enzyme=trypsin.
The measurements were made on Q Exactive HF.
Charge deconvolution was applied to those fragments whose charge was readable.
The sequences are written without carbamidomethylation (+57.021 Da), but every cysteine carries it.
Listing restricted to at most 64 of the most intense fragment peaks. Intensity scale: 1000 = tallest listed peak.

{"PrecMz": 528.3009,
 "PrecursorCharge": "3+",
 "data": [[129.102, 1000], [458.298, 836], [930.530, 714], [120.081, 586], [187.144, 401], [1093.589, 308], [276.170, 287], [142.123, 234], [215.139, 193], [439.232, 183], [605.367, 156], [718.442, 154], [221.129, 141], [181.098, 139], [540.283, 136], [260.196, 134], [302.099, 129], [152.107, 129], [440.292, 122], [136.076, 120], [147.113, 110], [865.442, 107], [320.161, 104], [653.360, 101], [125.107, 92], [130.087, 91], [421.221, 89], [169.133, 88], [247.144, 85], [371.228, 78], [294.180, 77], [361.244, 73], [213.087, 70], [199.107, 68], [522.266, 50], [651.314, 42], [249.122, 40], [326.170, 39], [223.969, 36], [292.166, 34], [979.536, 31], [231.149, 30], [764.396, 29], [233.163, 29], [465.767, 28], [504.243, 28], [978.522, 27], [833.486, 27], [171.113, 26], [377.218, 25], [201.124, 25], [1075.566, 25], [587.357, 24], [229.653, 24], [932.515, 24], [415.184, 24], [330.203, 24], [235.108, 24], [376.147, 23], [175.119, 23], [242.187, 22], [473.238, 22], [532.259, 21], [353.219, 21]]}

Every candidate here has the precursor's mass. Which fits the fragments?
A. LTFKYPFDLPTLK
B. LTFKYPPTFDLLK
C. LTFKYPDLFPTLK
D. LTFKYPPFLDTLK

C = LTFKYPDLFPTLK.

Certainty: 99%
Fragment annotation: 147.113 = y1 +K | 260.196 = y2 +L | 361.244 = y3 +T | 458.298 = y4 +P | 229.653 = y4 2+ | 605.367 = y5 +F | 718.442 = y6 +L | 833.486 = y7 +D | 930.530 = y8 +P | 465.767 = y8 2+ | 1093.589 = y9 +Y | 215.139 = b2 +LT | 653.360 = b5 +FKY | 865.442 = b7 +PD | 978.522 = b8 +L | 129.102 = y1-H2O | 130.087 = y1-NH3 | 242.187 = y2-H2O | 440.292 = y4-H2O | 587.357 = y5-H2O | 294.180 = y5-H2O 2+ | 1075.566 = y9-H2O | 187.144 = a2 | 171.113 = internal PT-CO | 181.098 = internal PT-H2O | 199.107 = internal PT | 213.087 = internal PD | 221.129 = internal TF-CO | 249.122 = internal TF | 276.170 = internal FK | 292.166 = internal KY | 326.170 = internal PDL | 376.147 = internal YPD | 377.218 = internal TFK | 439.232 = internal FKY | 473.238 = internal PDLF | 504.243 = internal KYPD | 540.283 = internal TFKY | 120.081 = immonium F | 136.076 = immonium Y